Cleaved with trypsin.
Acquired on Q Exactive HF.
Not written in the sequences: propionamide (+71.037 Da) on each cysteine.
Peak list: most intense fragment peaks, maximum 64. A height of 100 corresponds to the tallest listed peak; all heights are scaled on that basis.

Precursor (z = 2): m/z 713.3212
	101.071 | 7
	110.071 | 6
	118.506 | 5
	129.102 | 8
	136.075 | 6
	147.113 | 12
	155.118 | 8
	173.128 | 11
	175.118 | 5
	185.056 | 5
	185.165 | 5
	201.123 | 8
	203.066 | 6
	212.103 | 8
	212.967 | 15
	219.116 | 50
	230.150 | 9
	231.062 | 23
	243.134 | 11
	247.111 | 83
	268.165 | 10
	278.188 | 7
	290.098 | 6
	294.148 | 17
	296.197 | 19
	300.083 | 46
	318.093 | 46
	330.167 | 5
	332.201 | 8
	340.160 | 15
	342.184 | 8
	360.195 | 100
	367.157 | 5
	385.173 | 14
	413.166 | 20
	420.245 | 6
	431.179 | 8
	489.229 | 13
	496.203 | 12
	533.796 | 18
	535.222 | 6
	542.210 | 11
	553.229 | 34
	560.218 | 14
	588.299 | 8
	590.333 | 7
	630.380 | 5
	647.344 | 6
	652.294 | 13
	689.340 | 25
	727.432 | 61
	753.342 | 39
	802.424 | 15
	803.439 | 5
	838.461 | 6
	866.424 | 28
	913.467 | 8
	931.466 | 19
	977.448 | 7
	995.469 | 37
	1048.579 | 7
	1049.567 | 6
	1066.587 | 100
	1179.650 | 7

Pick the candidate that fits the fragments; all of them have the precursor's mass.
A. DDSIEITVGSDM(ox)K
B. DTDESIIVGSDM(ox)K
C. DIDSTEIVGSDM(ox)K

Option A, DDSIEITVGSDM(ox)K. Matches (b and y ions) = 12 for A, 5 for B and 7 for C.

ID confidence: 99%
Interpreted peaks:
129.102: y1-H2O+
147.113: y1+
203.066: a2+
230.150: y2-CH4SO+
231.062: b2+
290.098: a3+
294.148: y2+
300.083: b3-H2O+
318.093: b3+
330.167: int SIE
413.166: b4-H2O+
431.179: b4+
489.229: y9-H2O++
496.203: y4+
535.222: y5-H2O+
542.210: b5-H2O+
553.229: y5+
560.218: b5+
588.299: y6-CH4SO+
652.294: y6+
753.342: y7+
802.424: y8-CH4SO+
866.424: y8+
931.466: y9-CH4SO+
977.448: y9-H2O+
995.469: y9+
Further peaks fit a co-eluting peptide: M(ox)VIPNQPPLTATK/2 at m/z 713.39, with b2+ 247.111, b3+ 360.195, y4+ 420.245, y6+ 630.380, y7+ 727.432, y10+ 1066.587